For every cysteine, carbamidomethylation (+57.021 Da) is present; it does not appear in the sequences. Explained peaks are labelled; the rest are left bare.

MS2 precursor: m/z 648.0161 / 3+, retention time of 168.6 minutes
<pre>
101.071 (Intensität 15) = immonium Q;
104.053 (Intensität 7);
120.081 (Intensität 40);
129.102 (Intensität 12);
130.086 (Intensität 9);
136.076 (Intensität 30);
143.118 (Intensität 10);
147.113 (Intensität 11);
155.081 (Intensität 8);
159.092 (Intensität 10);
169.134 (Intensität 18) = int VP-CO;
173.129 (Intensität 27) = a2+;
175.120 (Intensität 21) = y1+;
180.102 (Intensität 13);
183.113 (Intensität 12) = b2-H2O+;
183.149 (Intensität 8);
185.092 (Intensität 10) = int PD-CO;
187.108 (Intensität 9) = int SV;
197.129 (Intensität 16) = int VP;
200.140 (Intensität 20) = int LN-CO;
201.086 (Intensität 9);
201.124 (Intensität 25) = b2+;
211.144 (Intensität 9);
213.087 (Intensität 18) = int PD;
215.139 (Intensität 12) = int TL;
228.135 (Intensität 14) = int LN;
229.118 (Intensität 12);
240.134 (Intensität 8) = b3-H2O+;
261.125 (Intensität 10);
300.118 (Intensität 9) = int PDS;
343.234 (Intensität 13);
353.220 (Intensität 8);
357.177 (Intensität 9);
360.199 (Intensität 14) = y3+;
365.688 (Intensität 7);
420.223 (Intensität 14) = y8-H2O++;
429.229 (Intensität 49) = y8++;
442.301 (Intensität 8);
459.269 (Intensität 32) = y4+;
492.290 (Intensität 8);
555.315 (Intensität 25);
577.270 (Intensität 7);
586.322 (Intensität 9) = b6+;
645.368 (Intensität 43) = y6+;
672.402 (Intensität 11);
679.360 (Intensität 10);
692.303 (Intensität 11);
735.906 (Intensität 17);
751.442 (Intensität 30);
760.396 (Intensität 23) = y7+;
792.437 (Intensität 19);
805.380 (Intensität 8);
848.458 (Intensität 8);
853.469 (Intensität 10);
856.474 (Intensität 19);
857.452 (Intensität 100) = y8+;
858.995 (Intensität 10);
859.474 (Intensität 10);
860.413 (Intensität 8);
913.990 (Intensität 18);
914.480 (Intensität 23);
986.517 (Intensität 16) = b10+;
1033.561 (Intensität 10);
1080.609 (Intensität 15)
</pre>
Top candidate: SLGTLNTLADVPDSVVQGR
Probability: 0.99
Alternatives: none found
Calculated monoisotopic mass: 1941.0167 Da; Backbone bonds with an ion: 9 of 18; Precursor neutral mass: 1941.026 Da; Residues whose order the peaks leave open: S1-L2, G3-N6, T7-D10, S14-V15, Q17-G18

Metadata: organism=Homo sapiens. Sample details: material: colorectal tissue, microdissected cells (FFPE); clinical group: normal mucosa. Tandem mass spectra were obtained by HCD.